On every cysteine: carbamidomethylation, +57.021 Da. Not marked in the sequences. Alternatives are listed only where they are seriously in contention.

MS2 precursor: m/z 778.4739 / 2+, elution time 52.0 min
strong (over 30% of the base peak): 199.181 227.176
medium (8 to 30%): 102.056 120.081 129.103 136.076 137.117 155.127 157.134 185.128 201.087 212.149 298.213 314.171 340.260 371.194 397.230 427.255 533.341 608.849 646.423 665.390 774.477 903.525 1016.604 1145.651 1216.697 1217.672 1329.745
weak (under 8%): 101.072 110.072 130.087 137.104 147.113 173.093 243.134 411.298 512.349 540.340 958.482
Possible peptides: {"ILLAELEQLK[Label:13C(6)15N(2)]GQGK[Label:13C(6)15N(2)]": 0.99}
Mods: a heavy SILAC label on K10 and a heavy SILAC label on K14
Intensity explained: 87%
Cleavages seen: 11 of 13
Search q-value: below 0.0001
Order taken from the database: G11-Q12
Assignments: 101.072 is Imm-Q | 102.056 is Imm-E | 137.117 is y1-H2O+ | 155.127 is y1+ | 157.134 is int(LA-CO) | 173.093 is int(AE-CO) | 185.128 is int(LA) | 199.181 is a2+ | 201.087 is int(AE) | 212.149 is y2+ | 227.176 is b2+ | 243.134 is int(EL) | 298.213 is int(LLA) | 314.171 is int(LAE) | 340.260 is b3+ | 371.194 is int(LEQ) | 397.230 is y4+ | 411.298 is b4+ | 427.255 is int(LLAE) | 512.349 is a5+ | 533.341 is y5+ | 540.340 is b5+ | 608.849 is y11++ | 646.423 is y6+ | 665.390 is y12++ | 774.477 is y7+ | 903.525 is y8+ | 1016.604 is y9+ | 1145.651 is y10+ | 1216.697 is y11+

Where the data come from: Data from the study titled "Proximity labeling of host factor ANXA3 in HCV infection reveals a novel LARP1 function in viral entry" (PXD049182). Sample conditions: organism: Homo sapiens; hepatitis C virus; strain: Huh7.5; material: cell lysate streptavidin pull-down; extract: biotinylated proteins, streptavidin enrichment, in-gel trypsin digest. The sample was digested using trypsin. The mass spectrometer used was Q Exactive, with HCD as the fragmentation method.